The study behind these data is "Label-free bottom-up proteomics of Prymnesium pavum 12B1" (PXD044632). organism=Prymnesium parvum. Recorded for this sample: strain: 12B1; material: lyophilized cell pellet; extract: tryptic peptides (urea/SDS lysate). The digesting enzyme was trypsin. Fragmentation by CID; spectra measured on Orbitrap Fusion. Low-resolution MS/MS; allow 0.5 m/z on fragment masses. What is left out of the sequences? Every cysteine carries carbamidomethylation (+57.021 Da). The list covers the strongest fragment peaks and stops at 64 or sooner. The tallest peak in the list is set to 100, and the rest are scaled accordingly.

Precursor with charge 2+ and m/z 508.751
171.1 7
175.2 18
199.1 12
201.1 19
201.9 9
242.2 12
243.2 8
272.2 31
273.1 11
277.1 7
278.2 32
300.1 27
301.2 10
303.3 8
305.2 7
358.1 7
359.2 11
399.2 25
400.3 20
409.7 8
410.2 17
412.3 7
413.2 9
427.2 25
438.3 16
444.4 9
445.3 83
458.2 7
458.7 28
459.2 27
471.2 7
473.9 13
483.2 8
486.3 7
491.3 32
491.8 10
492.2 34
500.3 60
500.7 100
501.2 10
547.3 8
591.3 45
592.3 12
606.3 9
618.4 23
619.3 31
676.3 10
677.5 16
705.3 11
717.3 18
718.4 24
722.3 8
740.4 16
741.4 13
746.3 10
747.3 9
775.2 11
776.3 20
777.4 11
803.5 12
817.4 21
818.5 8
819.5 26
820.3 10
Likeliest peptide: AEVVAQDER [0.95]
Chemical formula: C41H69N13O17
Matched intensity: 15%
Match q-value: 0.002
Protein match: 3-dehydroquinate synthase (AB1Y20_023263, A0AB34JDK8)
Precursor neutral mass: 1015.487 Da
Fragment ions:
| m/z | ion |
|---|---|
| 175.2 | y(1) |
| 547.3 | y(4) |
| 618.4 | y(5) |
| 717.3 | y(6) |
| 359.2 | y(6)(2+) |
| 201.1 | b(2) |
| 300.1 | b(3) |
| 399.2 | b(4) |
| 272.2 | a(3) |